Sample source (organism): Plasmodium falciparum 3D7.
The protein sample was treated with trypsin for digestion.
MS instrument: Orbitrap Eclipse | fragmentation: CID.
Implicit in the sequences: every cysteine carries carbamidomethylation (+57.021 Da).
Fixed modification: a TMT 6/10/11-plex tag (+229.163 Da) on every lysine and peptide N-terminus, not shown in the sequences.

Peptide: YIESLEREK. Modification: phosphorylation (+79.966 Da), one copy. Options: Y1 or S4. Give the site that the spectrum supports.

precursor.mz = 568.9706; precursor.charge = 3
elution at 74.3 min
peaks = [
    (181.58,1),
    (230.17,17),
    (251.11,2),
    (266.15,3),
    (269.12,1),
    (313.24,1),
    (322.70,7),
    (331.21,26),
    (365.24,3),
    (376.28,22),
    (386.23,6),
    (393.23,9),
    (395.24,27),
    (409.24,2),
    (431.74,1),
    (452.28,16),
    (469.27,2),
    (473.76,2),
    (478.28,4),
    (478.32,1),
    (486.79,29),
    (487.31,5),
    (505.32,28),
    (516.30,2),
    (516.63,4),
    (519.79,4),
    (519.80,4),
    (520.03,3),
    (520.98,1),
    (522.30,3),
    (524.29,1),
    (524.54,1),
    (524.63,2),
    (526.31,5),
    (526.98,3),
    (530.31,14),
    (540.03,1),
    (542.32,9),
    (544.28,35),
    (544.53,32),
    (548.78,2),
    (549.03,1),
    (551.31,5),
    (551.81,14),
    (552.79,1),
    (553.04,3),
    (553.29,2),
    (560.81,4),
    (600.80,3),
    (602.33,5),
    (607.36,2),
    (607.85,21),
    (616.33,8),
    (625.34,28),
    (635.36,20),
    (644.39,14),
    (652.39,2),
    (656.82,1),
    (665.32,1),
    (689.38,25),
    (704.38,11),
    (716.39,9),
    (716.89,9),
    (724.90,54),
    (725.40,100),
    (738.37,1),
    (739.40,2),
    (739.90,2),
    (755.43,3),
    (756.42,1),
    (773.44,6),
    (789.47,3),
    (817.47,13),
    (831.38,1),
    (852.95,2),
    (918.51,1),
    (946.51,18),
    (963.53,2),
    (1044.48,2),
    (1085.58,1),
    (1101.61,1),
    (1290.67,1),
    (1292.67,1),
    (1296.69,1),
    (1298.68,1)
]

The modification is placed on S4, which gives YIES[Phospho]LEREK. Ion evidence (b1 at 393.23 and b3 at 635.36) fits S4, not Y1.

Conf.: 0.99
Matched peaks: y1 (376.28) | y2 (505.32) | y3++ (331.21) | y5++ (452.28) | b1 (393.23) | b3 (635.36) | b6 (1044.48) | b7++ (600.80) | b8++ (665.32) | y2-H2O (487.31) | y3-NH3 (644.39) | y3-NH3++ (322.70) | y4-NH3 (773.44) | y6-H3PO4++ (486.79) | y7-H3PO4 (1101.61) | y7-H3PO4++ (551.31) | y8-H3PO4++ (607.85) | b4-H3PO4 (704.38) | b5-H3PO4 (817.47) | b6-H3PO4 (946.51) | b7-H3PO4++ (551.81) | b8-H3PO4++ (616.33) | a1 (365.24) | a2 (478.32) | a3 (607.36) | parent++ (852.95) | intact tag (230.17)